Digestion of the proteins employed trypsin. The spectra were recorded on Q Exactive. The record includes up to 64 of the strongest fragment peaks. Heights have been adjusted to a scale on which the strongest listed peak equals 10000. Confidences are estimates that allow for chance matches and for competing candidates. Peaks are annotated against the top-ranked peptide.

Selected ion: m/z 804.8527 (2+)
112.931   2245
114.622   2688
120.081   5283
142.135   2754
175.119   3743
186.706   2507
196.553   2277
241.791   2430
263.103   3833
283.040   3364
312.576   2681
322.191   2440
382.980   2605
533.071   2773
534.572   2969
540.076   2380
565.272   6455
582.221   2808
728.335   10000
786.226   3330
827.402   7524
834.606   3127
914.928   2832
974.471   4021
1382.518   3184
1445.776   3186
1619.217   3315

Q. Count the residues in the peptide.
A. Its length is 12 residues.

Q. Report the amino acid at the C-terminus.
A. R = arginine.

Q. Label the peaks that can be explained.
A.
  175.119 y1 +R
  565.272 y4 +FQD
  728.335 y5 +Y
  827.402 y6 +V
  974.471 y7 +F
  263.103 b2 +FD
  120.081 F immonium

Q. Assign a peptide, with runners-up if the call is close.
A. FDEENFVYFQDR
Estimated confidence: secure, 99%

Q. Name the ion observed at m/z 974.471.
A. That peak, m/z 974.471, is y7: the last 7 residues (FVYFQDR), charge 1+.